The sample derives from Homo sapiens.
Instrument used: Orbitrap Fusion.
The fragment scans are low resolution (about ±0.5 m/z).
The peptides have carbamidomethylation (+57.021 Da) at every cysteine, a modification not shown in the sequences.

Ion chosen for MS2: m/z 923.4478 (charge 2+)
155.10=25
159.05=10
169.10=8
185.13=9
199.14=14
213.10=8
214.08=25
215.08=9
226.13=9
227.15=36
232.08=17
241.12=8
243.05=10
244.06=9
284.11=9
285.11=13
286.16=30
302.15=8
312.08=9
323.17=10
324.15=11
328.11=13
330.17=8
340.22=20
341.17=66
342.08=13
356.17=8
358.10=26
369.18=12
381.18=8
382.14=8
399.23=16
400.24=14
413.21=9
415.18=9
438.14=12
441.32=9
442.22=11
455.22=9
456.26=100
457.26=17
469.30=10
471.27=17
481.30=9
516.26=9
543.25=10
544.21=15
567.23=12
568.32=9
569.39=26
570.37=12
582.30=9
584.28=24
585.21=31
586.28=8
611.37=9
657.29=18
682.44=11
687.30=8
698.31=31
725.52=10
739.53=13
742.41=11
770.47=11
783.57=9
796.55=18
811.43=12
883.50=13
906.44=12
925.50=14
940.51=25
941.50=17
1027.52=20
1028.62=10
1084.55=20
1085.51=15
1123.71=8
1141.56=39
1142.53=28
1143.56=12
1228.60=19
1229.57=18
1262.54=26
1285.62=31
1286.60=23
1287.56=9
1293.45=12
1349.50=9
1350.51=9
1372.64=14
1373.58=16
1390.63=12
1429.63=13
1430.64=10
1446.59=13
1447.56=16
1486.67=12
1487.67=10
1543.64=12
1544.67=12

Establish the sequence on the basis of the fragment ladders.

The neutral mass calculated from the precursor m/z 923.4478 and charge 2+ is 1844.881 Da.

Reading the y ions from the C-terminus, with water plus a proton (19.018) as the start:
y? 155.10: +136.08 = a gap that this step does not resolve
y? 286.16: +131.06 = M
y? 399.23: +113.07 = L/I
y? 456.26: +57.03 = G
y? 569.39: +113.13 = L/I
y? 682.44: +113.05 = L/I
y? 739.53: +57.09 = G
y? 796.55: +57.02 = G
y? 883.50: +86.95 = S
y? 940.51: +57.01 = G
y? 1027.52: +87.01 = S
y? 1084.55: +57.03 = G
y? 1141.56: +57.01 = G
y? 1228.60: +87.04 = S
y? 1285.62: +57.02 = G
y? 1372.64: +87.02 = S
y? 1486.67: +114.03 = maybe N, or G + G
y? 1543.64: +56.97 = G
Last y ion to whole peptide (MH+): 302.25 = a gap that this step does not resolve

b ladder, starting at 1.007 for a proton, read from the N-terminus:
b? 232.08: +231.07 = tentatively A + C(+57.02), order unknown
b? 906.44: +674.36 = a gap that this step does not resolve
b? 1390.63: +484.19 = a gap that this step does not resolve
b? 1447.56: +56.93 = G
What is left from the last b ion to MH+ less water: 380.32 = a gap that this step does not resolve

The complement of y 1543.64 lies 71.18 from b 232.08: A

Combined: <231.07>AG<114.03>SGSGGSGSGGLLGLM<136.08>. These steps give only the mass of each gap. L is written for L/I.

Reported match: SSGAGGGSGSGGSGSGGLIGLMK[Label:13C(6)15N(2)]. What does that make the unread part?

SSG weighs 231.086, for the gap of 231.07.
GG weighs 114.043, for the gap of 114.03.
K[Label:13C(6)15N(2)] weighs 136.109, for the gap of 136.08.
Its calculated mass is 1844.878 Da, and the precursor gives 1844.881.

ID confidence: confident, 99%
Annotated peaks: y1 at 155.10; b3-H2O at 214.08; b3 at 232.08; b4-H2O at 285.11; y2 at 286.16; y3-H2O at 381.18; y3 at 399.23; y4 at 456.26; y4 iso1 at 457.26; b8-H2O or y12²⁺ at 543.25; y5 at 569.39; y5 iso1 at 570.37; y6 at 682.44; b10-H2O or y16²⁺ at 687.30; y7 at 739.53; y8 at 796.55; y9 at 883.50; b13 at 906.44; y10 at 940.51; y10 iso1 at 941.50; y11 at 1027.52; y11 iso1 at 1028.62; y12 at 1084.55; y12 iso1 at 1085.51; y13 at 1141.56; y13 iso1 at 1142.53; y14 at 1228.60; y14 iso1 at 1229.57; y15 at 1285.62; y15 iso1 at 1286.60; y16 at 1372.64; b19 at 1390.63; y17 or b20-H2O at 1429.63; b20 at 1447.56; y18 at 1486.67; y18 iso1 at 1487.67; y19 at 1543.64; y19 iso1 at 1544.67